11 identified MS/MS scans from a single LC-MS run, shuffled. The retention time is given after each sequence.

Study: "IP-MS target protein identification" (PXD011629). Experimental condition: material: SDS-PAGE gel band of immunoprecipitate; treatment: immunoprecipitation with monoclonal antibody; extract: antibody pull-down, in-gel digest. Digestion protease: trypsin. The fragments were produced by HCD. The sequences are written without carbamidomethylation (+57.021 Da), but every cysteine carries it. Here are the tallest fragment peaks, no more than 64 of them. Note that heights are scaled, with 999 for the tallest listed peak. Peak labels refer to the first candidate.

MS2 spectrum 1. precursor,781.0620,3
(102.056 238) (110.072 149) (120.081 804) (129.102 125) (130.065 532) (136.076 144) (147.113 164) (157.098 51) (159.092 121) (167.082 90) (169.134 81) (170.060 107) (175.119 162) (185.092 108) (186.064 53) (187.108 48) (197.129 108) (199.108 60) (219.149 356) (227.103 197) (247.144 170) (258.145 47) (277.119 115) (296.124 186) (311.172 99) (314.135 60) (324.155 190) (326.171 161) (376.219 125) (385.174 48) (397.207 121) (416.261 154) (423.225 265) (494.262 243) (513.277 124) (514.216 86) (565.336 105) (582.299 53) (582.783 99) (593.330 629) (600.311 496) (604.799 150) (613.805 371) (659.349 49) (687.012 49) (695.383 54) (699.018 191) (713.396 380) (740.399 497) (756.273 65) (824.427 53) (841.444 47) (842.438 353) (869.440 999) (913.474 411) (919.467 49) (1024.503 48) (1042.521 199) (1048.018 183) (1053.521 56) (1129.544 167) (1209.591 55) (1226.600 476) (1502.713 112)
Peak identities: 147.113 is y1 +K, 376.219 is y3 +TQ, 513.277 is y4 +H, 600.311 is y5 +S, 713.396 is y6 +I, 842.438 is y7 +E, 913.474 is y8 +A, 1042.521 is y9 +E, 1129.544 is y10 +S, 1226.600 is y11 +P, 613.805 is y11^2, 1502.713 is y13 +FE, 1048.018 is y19^2, 699.018 is y19^3, 247.144 is b2 +VF, 740.399 is b7, 129.102 is y1-H2O, 258.145 is y2-NH3, 582.299 is y5-H2O, 695.383 is y6-H2O, 824.427 is y7-H2O, 1024.503 is y9-H2O, 604.799 is y11-H2O^2, 219.149 is a2, 157.098 is PS-CO internal, 167.082 is PS-H2O internal, 185.092 is PS internal, 199.108 is PE-CO internal, 227.103 is PE internal, 277.119 is FE internal, 296.124 is EPS-H2O internal, 314.135 is EPS internal, 324.155 is PPE internal, 326.171 is PEV internal, 385.174 is PSEA internal, 397.207 is PEVA internal, 423.225 is PPEV internal, 494.262 is PPEVA internal, 514.216 is PSEAE internal, 593.330 is PPEVAV internal, 102.056 is immonium E, 110.072 is immonium H, 120.081 is immonium F
Ranking:
#1 VFPPEVAVFEPSEAEISHTQK [confident]
Eluted at 52.9 min

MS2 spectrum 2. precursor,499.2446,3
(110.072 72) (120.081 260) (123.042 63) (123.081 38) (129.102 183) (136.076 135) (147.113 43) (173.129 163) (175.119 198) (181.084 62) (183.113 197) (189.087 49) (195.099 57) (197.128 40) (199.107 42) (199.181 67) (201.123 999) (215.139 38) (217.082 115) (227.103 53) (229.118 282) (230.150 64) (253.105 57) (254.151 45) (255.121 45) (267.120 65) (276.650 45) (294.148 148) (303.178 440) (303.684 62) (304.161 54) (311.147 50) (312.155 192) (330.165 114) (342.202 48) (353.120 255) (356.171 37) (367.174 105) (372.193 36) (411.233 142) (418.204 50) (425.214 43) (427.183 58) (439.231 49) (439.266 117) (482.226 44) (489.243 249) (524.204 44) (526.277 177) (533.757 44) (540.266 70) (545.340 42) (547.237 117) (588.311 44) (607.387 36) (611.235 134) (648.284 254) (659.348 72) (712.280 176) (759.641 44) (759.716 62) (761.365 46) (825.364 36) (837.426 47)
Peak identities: 147.113 is y1 +K, 294.148 is y2 +M[Oxidation], 524.204 is y4 +DD, 611.235 is y5 +S, 712.280 is y6 +T, 825.364 is y7 +L, 229.118 is b2 +DI, 342.202 is b3 +I, 129.102 is y1-H2O, 230.150 is y2-CH4SO, 547.237 is y5-CH4SO, 648.284 is y6-CH4SO, 761.365 is y7-CH4SO, 540.266 is b5-H2O, 201.123 is a2, 312.155 is ISE-H2O internal, 330.165 is ISE internal
Ranking:
#1 DIISELLTSDDM[Oxidation]K [confident]
Eluted at 61.4 min

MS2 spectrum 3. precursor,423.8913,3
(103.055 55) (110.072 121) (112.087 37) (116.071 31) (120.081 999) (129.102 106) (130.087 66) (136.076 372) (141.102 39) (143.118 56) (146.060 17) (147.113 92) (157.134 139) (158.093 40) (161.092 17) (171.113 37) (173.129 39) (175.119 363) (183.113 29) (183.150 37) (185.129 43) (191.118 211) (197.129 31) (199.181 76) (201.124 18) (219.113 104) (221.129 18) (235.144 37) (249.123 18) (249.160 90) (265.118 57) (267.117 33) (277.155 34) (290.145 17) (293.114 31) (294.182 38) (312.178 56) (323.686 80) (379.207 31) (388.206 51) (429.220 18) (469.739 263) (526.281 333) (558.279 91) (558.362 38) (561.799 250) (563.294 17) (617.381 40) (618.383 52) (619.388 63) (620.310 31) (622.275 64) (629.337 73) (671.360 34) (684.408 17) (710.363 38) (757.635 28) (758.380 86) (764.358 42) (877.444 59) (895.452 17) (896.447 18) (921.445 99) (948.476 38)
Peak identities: 175.119 is y1 +R, 290.145 is y2 +D, 323.686 is y5^2 +TVR, 388.206 is y6^2 +E, 469.739 is y7^2 +Y, 526.281 is y8^2 +I, 561.799 is y9^2 +A, 219.113 is b2 +FA, 158.093 is y1-NH3, 429.220 is y3-NH3, 629.337 is y5-NH3, 758.380 is y6-NH3, 921.445 is y7-NH3, 191.118 is a2, 157.134 is AI-CO internal, 173.129 is TV-CO internal, 183.113 is TV-H2O internal, 185.129 is AI internal, 201.124 is TV internal, 249.160 is IY-CO internal, 265.118 is YE-CO internal, 277.155 is IY internal, 293.114 is YE internal, 112.087 is immonium R-NH3, 120.081 is immonium F, 136.076 is immonium Y
Ranking:
#1 FAIYETVRDR [confident]
Eluted at 36.8 min

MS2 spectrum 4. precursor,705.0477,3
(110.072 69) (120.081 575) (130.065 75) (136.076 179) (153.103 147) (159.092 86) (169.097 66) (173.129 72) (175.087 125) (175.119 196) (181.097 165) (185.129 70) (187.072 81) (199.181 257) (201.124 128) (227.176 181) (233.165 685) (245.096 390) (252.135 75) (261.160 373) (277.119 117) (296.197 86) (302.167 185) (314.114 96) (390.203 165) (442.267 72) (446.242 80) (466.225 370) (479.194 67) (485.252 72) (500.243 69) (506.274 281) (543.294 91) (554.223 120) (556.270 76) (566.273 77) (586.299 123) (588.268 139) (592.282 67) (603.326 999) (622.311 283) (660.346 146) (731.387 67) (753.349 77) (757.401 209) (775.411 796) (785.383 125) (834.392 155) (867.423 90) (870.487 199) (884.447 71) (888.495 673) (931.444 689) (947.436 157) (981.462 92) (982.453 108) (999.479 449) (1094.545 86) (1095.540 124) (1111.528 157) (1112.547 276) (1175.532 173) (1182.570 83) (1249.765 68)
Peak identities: 175.119 is y1 +R, 506.274 is y4 +PFS, 603.326 is y5 +P, 302.167 is y5^2, 775.411 is y7 +AT, 888.495 is y8 +L, 201.124 is b2 +LS, 442.267 is b4 +IQ, 785.383 is b7 +DNN, 884.447 is b8 +V, 999.479 is b9 +D, 586.299 is y5-NH3, 757.401 is y7-H2O, 870.487 is y8-H2O, 296.197 is b3-H2O, 867.423 is b8-NH3, 981.462 is b9-H2O, 982.453 is b9-NH3, 1094.545 is b10-H2O, 1095.540 is b10-NH3, 173.129 is a2, 185.129 is LA internal, 199.181 is LI-CO internal, 227.176 is LI internal, 120.081 is immonium F
Ranking:
#1 LSIQDNNVDLILATPPFSR [confident]
Eluted at 62.5 min

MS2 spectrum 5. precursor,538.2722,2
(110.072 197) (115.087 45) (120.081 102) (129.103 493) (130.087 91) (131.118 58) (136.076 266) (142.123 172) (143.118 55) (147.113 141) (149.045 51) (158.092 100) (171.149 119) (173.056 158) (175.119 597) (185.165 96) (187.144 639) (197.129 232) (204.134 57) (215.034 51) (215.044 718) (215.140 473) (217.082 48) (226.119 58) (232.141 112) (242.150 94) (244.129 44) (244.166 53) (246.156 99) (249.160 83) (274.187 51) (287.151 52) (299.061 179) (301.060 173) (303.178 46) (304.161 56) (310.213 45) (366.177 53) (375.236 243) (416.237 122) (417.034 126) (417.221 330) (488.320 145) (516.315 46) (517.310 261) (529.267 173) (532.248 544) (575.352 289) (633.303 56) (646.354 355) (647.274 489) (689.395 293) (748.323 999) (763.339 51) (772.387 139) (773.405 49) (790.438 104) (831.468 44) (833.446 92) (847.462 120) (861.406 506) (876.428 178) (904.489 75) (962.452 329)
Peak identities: 175.119 is y1 +R, 303.178 is y2 +Q, 417.221 is y3 +N, 532.248 is y4 +D, 748.323 is y6 +SE, 861.406 is y7 +L, 962.452 is y8 +T, 215.140 is b2 +LT, 158.092 is y1-NH3, 197.129 is b2-H2O, 310.213 is b3-H2O, 187.144 is a2, 529.267 is parent-H2O^2, 217.082 is SE internal
Ranking:
#1 LTLSEDNQR [confident]
Eluted at 25.2 min

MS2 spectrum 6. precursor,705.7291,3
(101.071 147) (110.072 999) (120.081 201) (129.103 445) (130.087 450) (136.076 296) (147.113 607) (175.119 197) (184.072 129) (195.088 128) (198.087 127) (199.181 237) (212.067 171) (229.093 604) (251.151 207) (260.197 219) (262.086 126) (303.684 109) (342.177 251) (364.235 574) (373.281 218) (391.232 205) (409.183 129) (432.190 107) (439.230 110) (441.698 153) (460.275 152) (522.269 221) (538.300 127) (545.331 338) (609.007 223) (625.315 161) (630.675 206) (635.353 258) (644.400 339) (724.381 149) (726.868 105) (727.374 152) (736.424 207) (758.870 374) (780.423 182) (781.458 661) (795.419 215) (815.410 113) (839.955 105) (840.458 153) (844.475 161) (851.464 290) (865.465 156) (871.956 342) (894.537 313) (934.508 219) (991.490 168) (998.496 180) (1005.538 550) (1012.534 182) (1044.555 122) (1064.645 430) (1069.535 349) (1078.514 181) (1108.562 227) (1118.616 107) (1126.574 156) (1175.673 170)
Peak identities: 147.113 is y1 +K, 260.197 is y2 +I, 373.281 is y3 +I, 545.331 is y5 +GD, 644.400 is y6 +V, 781.458 is y7 +H, 391.232 is y7^2, 894.537 is y8 +L, 1064.645 is y10 +GL, 364.235 is b3 +ILH, 625.315 is b6 +GGM[Oxidation], 724.381 is b7 +V, 795.419 is b8 +A, 1108.562 is b11 +QQG, 871.956 is b17^2, 129.103 is y1-H2O, 130.087 is y1-NH3, 1175.673 is y11-NH3, 1044.555 is b11-CH4SO, 199.181 is a2, 195.088 is HG internal, 251.151 is LH internal, 262.086 is GGM[Oxidation] internal, 409.183 is HVGD internal, 101.071 is immonium Q, 110.072 is immonium H
Ranking:
#1 ILHGGM[Oxidation]VAQQGLLHVGDIIK [confident]
Probable co-eluting peptide: NNIAM[Oxidation]ALEVTYR, charge 2, m/z 705.86; its peaks: 175.119 is y1, 229.093 is b2, 342.177 is b3, 439.230 is y3, 538.300 is y4, 780.423 is y6, 851.464 is y7, 998.496 is y8, 1069.535 is y9
Eluted at 47.3 min

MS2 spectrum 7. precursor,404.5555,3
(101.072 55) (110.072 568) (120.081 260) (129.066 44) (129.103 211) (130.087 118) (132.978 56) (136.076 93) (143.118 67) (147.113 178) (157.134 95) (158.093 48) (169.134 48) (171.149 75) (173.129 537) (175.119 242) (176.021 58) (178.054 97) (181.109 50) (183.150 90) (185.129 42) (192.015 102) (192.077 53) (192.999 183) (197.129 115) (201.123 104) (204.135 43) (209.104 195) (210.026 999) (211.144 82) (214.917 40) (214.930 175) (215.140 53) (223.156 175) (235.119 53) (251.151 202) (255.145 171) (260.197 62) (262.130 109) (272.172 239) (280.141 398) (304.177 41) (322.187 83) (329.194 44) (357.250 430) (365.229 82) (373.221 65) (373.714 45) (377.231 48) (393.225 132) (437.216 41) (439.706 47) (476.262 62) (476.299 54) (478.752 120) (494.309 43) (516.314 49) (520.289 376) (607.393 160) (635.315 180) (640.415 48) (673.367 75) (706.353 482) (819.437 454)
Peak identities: 175.119 is y1 +R, 272.172 is y2 +P, 373.221 is y3 +T, 520.289 is y4 +F, 635.315 is y5 +D, 706.353 is y6 +A, 819.437 is y7 +L, 478.752 is y8^2 +H, 185.129 is b2 +IA, 393.225 is b4 +AH, 158.093 is y1-NH3, 255.145 is y2-NH3, 157.134 is a2, 365.229 is a4, 280.141 is AAH internal, 322.187 is AHL internal, 437.216 is HLAD internal, 110.072 is immonium H, 120.081 is immonium F
Ranking:
#1 IAAHLADFTPR [confident]
Eluted at 37.4 min

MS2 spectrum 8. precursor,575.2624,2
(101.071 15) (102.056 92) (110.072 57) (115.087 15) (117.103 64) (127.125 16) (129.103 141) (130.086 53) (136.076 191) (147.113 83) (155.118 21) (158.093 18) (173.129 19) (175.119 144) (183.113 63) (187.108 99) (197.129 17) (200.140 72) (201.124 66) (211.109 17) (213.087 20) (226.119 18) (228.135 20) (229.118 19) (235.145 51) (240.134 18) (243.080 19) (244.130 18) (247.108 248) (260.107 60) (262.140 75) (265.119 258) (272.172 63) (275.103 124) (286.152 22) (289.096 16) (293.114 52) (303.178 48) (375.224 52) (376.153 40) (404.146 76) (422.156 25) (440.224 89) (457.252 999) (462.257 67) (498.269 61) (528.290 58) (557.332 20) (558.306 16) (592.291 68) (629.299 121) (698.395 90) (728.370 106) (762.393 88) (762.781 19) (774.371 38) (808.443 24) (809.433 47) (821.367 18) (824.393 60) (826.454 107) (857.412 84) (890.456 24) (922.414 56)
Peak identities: 175.119 is y1 +R, 303.178 is y2 +Q, 457.252 is y4 +PG, 629.299 is y6 +GD, 728.370 is y7 +V, 857.412 is y8 +E, 293.114 is b2 +EY, 422.156 is b3 +E, 158.093 is y1-NH3, 286.152 is y2-NH3, 440.224 is y4-NH3, 275.103 is b2-H2O, 404.146 is b3-H2O, 102.056 is a1, 265.119 is a2, 201.124 is EV-CO internal, 211.109 is EV-H2O internal, 213.087 is DP internal, 229.118 is EV internal, 101.071 is immonium Q, 136.076 is immonium Y
Ranking:
#1 EYEVGDPGQR [confident]
Eluted at 25.0 min

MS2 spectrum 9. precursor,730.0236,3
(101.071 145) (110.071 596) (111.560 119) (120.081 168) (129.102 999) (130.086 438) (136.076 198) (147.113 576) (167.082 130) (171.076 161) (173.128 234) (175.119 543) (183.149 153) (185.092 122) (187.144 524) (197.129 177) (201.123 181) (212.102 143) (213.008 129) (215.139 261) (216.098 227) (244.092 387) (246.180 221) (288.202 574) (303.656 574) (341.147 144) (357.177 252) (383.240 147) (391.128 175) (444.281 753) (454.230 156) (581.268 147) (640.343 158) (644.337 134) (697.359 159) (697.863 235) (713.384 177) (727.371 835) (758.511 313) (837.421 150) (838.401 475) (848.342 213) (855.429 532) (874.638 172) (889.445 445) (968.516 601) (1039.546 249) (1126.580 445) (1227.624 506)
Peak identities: 147.113 is y1 +K, 246.180 is y2 +V, 383.240 is y3 +H, 640.343 is y5 +EQ, 727.371 is y6 +S, 855.429 is y7 +Q, 968.516 is y8 +L, 1039.546 is y9 +A, 1126.580 is y10 +S, 1227.624 is y11 +T, 215.139 is b2 +LT, 848.342 is b7, 129.102 is y1-H2O, 130.086 is y1-NH3, 837.421 is y7-H2O, 838.401 is y7-NH3, 197.129 is b2-H2O, 187.144 is a2, 216.098 is TN internal, 244.092 is NE internal, 391.128 is ENM[Oxidation] internal, 101.071 is immonium Q, 110.071 is immonium H
Ranking:
#1 LTNENM[Oxidation]EITSALQSEQHVK [confident]
Eluted at 38.1 min

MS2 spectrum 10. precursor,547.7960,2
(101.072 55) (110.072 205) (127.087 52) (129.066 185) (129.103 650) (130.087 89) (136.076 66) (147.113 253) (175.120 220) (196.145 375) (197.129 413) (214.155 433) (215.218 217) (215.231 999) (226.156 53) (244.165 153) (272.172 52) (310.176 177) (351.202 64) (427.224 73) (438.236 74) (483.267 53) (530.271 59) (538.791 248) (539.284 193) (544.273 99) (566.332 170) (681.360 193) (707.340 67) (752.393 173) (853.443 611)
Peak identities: 147.113 is y1 +K, 310.176 is y2 +Y, 438.236 is y3 +Q, 566.332 is y4 +K, 681.360 is y5 +D, 752.393 is y6 +A, 853.443 is y7 +T, 427.224 is y7^2, 129.103 is y1-H2O, 130.087 is y1-NH3, 101.072 is a1, 214.155 is a2, 538.791 is parent-H2O^2, 539.284 is parent-NH3^2, 136.076 is immonium Y
Ranking:
#1 QITADKQYK [confident]
Eluted at 21.2 min

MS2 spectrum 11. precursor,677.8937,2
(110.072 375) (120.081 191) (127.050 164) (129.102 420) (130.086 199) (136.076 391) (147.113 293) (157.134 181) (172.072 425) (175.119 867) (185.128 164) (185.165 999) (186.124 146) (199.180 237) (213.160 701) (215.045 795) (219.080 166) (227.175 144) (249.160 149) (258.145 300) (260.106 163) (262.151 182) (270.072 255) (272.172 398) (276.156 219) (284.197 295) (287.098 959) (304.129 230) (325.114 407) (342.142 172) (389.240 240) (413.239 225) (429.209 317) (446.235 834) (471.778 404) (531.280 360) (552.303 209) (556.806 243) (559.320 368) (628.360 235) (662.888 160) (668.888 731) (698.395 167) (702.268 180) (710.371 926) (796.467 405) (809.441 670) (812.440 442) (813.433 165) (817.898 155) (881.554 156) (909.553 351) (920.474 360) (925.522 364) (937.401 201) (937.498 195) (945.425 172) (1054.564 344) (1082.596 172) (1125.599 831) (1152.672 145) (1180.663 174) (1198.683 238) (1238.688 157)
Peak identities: 175.119 is y1 +R, 262.151 is y2 +S, 446.235 is y4 +PS, 559.320 is y5 +I, 471.778 is y8^2 +LNR, 628.360 is y11^2 +LAE, 213.160 is b2 +VL, 284.197 is b3 +A, 413.239 is b4 +E, 796.467 is b7 +LNR, 909.553 is b8 +I, 1180.663 is b11 +PSS, 429.209 is y4-NH3, 698.395 is y6-NH3, 812.440 is y7-NH3, 925.522 is y8-NH3, 1054.564 is y9-NH3, 1125.599 is y10-NH3, 1238.688 is y11-NH3, 185.165 is a2, 881.554 is a8, 1152.672 is a11, 668.888 is parent-H2O^2, 157.134 is LA-CO internal, 185.128 is LA internal
Ranking:
#1 VLAELNRIPSSR [confident]
Probable co-eluting peptide: GNDMQVGTYIEK, charge 2, m/z 677.82; its peaks: 147.113 is y1, 172.072 is b2, 276.156 is y2, 287.098 is b3, 389.240 is y3, 552.303 is y4, 710.371 is y6, 809.441 is y7, 937.498 is y8
Eluted at 35.8 min